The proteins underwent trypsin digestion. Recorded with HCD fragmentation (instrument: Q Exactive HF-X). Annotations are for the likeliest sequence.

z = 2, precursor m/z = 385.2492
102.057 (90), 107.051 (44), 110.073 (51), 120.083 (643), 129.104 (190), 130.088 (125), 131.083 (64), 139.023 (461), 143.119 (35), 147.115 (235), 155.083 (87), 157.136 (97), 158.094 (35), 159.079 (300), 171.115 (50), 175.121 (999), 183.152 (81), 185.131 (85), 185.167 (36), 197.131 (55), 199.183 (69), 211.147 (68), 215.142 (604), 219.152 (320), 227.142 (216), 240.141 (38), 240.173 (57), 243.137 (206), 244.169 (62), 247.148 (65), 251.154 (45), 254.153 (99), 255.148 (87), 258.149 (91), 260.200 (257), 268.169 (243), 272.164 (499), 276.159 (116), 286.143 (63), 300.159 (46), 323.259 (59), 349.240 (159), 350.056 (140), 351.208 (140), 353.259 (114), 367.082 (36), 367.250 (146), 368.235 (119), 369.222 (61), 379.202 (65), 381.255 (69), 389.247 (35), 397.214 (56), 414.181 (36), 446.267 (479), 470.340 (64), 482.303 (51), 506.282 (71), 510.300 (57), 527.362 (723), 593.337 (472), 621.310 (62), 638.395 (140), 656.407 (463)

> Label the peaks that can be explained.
{"527.362": "y5", "215.142": "a2", "272.164": "a3", "656.407": "y6", "260.200": "y2", "268.169": "internal GPI", "147.115": "y1", "243.137": "b2", "129.104": "y1-H2O", "638.395": "y6-H2O", "130.088": "y1-NH3", "102.057": "immonium E", "381.255": "internal GPII", "379.202": "b4-H2O", "470.340": "y4", "510.300": "b5", "397.214": "b4", "482.303": "a5", "300.159": "b3"}

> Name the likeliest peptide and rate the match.
LEGPIIK (confident)

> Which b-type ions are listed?
b2, b3, b4 and b5.

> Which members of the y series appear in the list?
y1, y2, y4, y5 and y6.